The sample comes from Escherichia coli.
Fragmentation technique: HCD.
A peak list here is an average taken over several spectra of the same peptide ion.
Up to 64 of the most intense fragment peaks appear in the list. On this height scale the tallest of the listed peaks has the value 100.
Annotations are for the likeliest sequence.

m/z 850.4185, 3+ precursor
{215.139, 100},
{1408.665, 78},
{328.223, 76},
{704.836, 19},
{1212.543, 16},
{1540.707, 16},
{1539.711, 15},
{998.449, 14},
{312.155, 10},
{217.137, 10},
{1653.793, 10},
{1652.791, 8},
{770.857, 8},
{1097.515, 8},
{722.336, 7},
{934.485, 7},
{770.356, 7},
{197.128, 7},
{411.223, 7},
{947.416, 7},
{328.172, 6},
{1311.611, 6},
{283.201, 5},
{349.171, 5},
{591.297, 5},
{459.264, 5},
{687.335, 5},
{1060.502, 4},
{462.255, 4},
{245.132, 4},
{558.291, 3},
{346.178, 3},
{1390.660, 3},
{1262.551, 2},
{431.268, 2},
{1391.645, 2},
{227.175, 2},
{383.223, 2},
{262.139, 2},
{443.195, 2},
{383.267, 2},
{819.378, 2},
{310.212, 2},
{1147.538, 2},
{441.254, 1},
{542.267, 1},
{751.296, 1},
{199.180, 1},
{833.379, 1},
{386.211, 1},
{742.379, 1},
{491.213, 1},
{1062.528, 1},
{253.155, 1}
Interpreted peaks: [(197.13, "int. PV"), (199.18, "int. II-28"), (215.14, "int. TI"), (217.14, "a2"), (227.18, "int. II"), (245.13, "b2"), (262.14, "y2"), (310.21, "int. TII-18"), (312.16, "int. PVD"), (328.17, "b3-64"), (328.22, "int. TII"), (349.17, "y3"), (411.22, "int. PVDV"), (441.25, "int. IMPV"), (443.20, "int. MPVD"), (459.26, "int. TIIM"), (462.26, "y4"), (491.21, "y8-17^2"), (558.29, "int. PVDVF"), (591.30, "y5"), (687.34, "int. PVDVFE"), (704.84, "y12^2"), (722.34, "y6"), (770.36, "y13^2"), (770.86, "y13^2+i"), (998.45, "y8"), (1097.52, "y9"), (1212.54, "y10"), (1311.61, "y11"), (1390.66, "y12-18"), (1391.65, "y12-17"), (1408.67, "y12"), (1539.71, "y13"), (1540.71, "y13+i"), (1652.79, "y14"), (1653.79, "y14+i")]
Likeliest peptide: MLM(+15.99)YKTIIMPVDVFEMELSDK
Confidence: good, 95%
Calculated mass: 2548.2337 Da | Matched intensity: 91% | Stretches of unproven order: M1-L2, M3-I7, F14-E15, D20-K21